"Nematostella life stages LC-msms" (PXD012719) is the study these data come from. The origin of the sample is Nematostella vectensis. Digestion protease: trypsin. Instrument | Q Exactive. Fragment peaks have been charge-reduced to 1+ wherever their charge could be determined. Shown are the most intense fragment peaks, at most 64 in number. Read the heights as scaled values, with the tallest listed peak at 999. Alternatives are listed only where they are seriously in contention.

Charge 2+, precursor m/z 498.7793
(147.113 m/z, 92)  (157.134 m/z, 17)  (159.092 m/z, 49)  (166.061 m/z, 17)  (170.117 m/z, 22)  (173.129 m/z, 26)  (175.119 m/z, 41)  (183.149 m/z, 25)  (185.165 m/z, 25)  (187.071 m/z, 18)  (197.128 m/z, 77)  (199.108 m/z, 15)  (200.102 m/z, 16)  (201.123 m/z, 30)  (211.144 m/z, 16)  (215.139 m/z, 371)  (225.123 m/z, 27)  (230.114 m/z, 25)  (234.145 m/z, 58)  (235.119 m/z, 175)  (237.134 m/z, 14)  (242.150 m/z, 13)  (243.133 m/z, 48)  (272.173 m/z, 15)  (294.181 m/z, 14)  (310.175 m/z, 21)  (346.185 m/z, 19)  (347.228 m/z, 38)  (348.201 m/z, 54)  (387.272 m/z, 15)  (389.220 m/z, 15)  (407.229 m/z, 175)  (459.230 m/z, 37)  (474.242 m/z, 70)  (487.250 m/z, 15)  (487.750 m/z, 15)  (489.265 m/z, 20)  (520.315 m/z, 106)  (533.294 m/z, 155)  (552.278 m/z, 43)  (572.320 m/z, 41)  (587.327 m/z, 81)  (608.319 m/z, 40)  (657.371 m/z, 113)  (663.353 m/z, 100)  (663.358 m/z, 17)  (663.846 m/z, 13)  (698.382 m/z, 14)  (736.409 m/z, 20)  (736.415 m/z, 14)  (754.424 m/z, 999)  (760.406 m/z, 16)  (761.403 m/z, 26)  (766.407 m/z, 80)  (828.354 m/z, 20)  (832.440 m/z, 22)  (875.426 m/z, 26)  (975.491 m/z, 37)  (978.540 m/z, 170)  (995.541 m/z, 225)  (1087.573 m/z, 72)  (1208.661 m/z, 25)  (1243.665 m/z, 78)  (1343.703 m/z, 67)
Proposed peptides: {"EIPHLPYK": "99%"}
Molecular formula: C48H73N11O12
Precursor mass error: +0.0 ppm
Protein: Uncharacterized protein (NEMVEDRAFT_v1g233881, A7RFJ9)
Species: Nematostella vectensis
Order not fixed by the main ion series: E1-I2
Assigned peaks: 147.11 (y_1) | 183.15 (internal IP-CO) | 211.14 (internal IP) | 215.14 (a_2) | 225.12 (b_2-H2O) | 235.12 (internal PH) | 243.13 (b_2) | 310.18 (y_2) | 348.20 (internal IPH) | 389.22 (y_3-H2O) | 407.23 (y_3) | 459.23 (b_4-H2O) | 520.32 (y_4) | 572.32 (b_5-H2O) | 608.32 (internal PHLPY) | 657.37 (y_5) | 754.42 (y_6) | 832.44 (b_7-H2O)